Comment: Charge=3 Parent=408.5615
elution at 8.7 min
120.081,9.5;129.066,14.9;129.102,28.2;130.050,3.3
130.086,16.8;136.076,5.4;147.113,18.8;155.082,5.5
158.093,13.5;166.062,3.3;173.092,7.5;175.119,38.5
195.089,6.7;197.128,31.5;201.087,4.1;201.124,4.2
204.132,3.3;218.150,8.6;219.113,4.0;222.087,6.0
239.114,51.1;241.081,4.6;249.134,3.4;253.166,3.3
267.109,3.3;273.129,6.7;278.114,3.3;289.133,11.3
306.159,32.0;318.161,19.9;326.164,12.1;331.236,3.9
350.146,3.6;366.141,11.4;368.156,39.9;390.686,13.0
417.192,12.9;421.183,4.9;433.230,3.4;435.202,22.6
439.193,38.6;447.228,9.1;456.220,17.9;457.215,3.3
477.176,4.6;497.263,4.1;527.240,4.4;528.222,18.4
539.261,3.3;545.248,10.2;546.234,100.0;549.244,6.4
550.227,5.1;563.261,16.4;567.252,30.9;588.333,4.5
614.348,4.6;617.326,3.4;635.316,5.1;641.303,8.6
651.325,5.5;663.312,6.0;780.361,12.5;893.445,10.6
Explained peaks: 147.113 is y1; 218.150 is y2; 331.236 is y3; 204.132 is b3 2+; 651.325 is b5; 326.164 is b5 2+; 780.361 is b6; 390.686 is b6 2+; 893.445 is b7; 447.228 is b7 2+; 129.102 is y1-H2O; 130.086 is y1-NH3; 201.124 is y2-NH3; 253.166 is b2-NH3
Peptide: IRHEDELLAK - 0.85; else another sequence or form - 0.15
Chemical formula: C53H90N16O17; Calculated mass: 1222.6670 Da; Share of listed intensity explained: 18%; Bonds covered: 6 of 9; Neutral mass: 1222.663 Da; Peptide ends: one end was not made by the enzyme; Order not fixed by the main ion series: I1-H3, E4-D5

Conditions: Single run from the rat cardiomyoblast cell line H9c2, labelled GA. Sample details: strain: H9c2. Proteolysis: trypsin. Fragmentation: HCD.